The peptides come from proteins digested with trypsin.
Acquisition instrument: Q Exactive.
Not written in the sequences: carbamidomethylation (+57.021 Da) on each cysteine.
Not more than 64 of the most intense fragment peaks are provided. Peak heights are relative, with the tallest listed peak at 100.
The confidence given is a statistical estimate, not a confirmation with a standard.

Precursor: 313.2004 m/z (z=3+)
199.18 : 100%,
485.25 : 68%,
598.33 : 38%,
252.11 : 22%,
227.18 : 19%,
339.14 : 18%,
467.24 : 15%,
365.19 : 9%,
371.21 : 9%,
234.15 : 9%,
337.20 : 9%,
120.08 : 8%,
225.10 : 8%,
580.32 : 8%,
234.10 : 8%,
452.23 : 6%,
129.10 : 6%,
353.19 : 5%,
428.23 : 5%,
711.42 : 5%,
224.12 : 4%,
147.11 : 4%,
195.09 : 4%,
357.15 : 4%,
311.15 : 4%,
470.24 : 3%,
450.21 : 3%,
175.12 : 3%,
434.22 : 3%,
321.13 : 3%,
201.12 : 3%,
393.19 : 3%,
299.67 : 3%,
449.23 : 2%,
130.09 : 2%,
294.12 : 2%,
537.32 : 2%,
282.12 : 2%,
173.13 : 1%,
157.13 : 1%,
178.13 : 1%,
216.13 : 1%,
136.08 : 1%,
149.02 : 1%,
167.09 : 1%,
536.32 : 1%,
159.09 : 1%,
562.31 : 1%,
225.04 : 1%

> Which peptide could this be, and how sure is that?
LLLIGGHSK
Est. probability: 99%

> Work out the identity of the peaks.
| m/z | ion |
|---|---|
| 129.10 | y1-18 |
| 130.09 | y1-17 |
| 147.11 | y1 |
| 167.09 | internal GH-28 |
| 195.09 | internal GH |
| 199.18 | a2 |
| 216.13 | y2-18 |
| 225.10 | internal HS |
| 227.18 | b2 |
| 234.15 | y2 |
| 252.11 | internal GGH |
| 282.12 | internal GHS |
| 299.67 | y6(2+) |
| 339.14 | internal GGHS |
| 353.19 | y3-18 |
| 365.19 | internal IGGH |
| 371.21 | y3 |
| 428.23 | y4 |
| 467.24 | y5-18 |
| 485.25 | y5 |
| 580.32 | y6-18 |
| 598.33 | y6 |
| 711.42 | y7 |

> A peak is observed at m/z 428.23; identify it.
Ion: y4. m/z: 428.23. Corresponds to the last 4 residues (GHSK), charge 1+.

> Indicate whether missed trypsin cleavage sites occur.
No.

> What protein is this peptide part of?
At5g04420 (T32M21_20, Q9LZ83), residues 114 to 122; number of other genes with the same peptide: 3.